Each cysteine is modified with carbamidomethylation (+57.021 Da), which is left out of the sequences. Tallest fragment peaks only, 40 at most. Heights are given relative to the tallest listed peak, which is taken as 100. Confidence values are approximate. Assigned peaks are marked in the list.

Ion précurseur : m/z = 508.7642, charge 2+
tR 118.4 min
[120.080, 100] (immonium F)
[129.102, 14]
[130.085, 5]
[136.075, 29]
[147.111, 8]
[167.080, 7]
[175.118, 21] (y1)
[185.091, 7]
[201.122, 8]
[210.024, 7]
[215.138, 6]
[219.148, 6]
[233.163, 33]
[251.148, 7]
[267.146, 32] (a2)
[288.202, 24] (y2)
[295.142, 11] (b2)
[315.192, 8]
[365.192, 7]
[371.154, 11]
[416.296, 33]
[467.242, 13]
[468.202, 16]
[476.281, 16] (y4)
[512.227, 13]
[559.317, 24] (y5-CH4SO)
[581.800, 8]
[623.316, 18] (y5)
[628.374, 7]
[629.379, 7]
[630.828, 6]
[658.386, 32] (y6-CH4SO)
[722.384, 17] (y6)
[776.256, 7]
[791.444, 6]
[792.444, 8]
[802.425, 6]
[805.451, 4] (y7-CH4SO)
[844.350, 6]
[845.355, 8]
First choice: FFVM[+15.9949]TSLR, 99%
Modified residues: oxidation on M4
Elemental formula: C47H73N11O12S
Calculated monoisotopic mass: 1015.5161 Da
Precursor mass error: -2.2 ppm
Explained intensity: 49%
Stretches of unproven order: T5-S6

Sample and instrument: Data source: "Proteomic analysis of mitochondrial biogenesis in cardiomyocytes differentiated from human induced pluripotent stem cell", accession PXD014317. Species in the dataset: Homo sapiens and Mus musculus. Peptides were produced with trypsin as the protease. Acquired on Q Exactive.